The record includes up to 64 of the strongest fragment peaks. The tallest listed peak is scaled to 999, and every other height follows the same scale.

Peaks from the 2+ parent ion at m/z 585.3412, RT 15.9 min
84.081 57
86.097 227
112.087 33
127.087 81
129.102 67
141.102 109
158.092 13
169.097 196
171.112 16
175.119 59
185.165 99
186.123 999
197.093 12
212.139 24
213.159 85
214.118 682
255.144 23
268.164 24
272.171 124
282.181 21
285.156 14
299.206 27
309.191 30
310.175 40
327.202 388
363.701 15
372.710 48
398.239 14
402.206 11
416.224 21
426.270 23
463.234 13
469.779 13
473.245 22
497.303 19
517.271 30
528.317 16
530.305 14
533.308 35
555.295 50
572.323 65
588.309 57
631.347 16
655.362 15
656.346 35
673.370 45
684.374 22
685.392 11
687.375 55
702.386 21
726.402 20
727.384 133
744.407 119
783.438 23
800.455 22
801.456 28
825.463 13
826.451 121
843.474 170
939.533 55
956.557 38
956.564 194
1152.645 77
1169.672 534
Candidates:
1. NVIVATGSRPR, 99%
Mods: none | Molecular formula: C49H88N18O15 | Share of listed intensity explained: 80% | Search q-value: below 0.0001 | Protein match: Dihydrolipoyl dehydrogenase (lpdA, A0A0B6AR67) | Protein positions: 146-156 | Observed mass: 1168.668 Da
Fragment assignments:
immonium L/I 86.097
immonium R-NH3 112.087
y1-NH3 158.092
int(VA) 171.112
y1 175.119
int(VI-CO) 185.165
a2 186.123
b2-NH3 197.093
int(VI) 213.159
b2 214.118
y2-NH3 255.144
y2 272.171
a3 299.206
b3-H2O 309.191
b3-NH3 310.175
b3 327.202
y7-H2O^2+ 363.701
y7^2+ 372.710
int(TGSR) 402.206
b4 426.270
y9-H2O^2+ 469.779
b5 497.303
y10^2+ 528.317
y5-NH3 555.295
y5 572.323
y6-H2O 655.362
y6-NH3 656.346
y6 673.370
y7-H2O 726.402
y7-NH3 727.384
y7 744.407
y8-H2O 825.463
y8-NH3 826.451
y8 843.474
y9-NH3 939.533
y9 956.564
precursor 1169.672

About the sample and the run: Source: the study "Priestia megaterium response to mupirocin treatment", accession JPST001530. Sample organism: Priestia megaterium NBRC 15308 = ATCC 14581. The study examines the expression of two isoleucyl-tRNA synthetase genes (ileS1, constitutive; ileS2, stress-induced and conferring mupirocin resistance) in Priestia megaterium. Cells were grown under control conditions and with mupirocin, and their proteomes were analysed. Experimental condition: strain: NBRC 15308 (ATCC 14581). Digestion: trypsin. These spectra were measured on Q Exactive.